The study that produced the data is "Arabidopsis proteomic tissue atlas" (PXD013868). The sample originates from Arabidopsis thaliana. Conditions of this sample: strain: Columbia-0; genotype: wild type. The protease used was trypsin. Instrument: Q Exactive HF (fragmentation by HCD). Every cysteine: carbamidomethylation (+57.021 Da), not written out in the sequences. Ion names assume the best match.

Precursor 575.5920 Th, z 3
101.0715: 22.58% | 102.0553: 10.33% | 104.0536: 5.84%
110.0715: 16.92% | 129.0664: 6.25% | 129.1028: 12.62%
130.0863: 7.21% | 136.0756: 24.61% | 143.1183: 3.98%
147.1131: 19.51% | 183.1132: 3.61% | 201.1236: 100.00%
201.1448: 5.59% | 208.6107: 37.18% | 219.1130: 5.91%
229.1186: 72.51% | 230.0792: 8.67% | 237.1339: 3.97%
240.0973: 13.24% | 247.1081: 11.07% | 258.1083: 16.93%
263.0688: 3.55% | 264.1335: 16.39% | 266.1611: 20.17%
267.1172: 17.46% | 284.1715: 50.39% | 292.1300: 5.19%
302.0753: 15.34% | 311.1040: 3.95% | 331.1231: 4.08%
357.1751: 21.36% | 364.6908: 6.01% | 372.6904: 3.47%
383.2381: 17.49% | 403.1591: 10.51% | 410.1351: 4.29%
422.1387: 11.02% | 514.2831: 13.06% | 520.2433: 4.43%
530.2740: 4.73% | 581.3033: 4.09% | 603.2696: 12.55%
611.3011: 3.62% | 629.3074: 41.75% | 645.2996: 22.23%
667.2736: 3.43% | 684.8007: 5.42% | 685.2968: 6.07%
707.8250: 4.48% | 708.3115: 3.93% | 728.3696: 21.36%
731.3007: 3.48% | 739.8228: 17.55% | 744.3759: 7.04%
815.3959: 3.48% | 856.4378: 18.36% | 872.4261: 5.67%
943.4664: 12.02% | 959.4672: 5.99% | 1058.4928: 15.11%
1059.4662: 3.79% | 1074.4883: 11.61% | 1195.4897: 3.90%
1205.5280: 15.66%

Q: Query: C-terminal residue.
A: K (lysine).

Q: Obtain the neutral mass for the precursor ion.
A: A neutral mass of 1723.754 Da follows from (m/z − 1.00728) × 3.

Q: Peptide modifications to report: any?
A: Yes. Modification list: oxidation on M5.

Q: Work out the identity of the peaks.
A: 201.1236 = a2 | 229.1186 = b2 | 284.1715 = y2 | 629.3074 = y5 | 136.0756 = Imm-Y | 101.0715 = Imm-Q | 357.1751 = b3 | 728.3696 = y6 | 266.1611 = y2-H2O | 147.1131 = y1 | 856.4378 = y8 | 739.8228 = y13-H2O++ | 383.2381 = y3 | 258.1083 = internal EQ | 110.0715 = Imm-H | 264.1335 = internal QY-CO | 1205.5280 = y11 | 1058.4928 = y10 | 240.0973 = internal EQ-H2O | 514.2831 = y4 | 129.1028 = y1-H2O | 603.2696 = y11++ | 943.4664 = y9 | 102.0553 = Imm-E | 130.0863 = y1-NH3 | 129.0664 = internal GA | 685.2968 = y12++ isotope | 364.6908 = y6++ | 104.0536 = Imm-M | 684.8007 = y12++ | 292.1300 = internal QY | 520.2433 = b4 | 331.1231 = internal DSGA | 237.1339 = internal VH | 311.1040 = internal YM(ox) | 611.3011 = y5-H2O | 263.0688 = internal M(ox)D | 667.2736 = b5

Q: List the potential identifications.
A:
* VEQYM(ox)DSGAVDMVHK 0.98

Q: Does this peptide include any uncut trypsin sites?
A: The peptide contains none.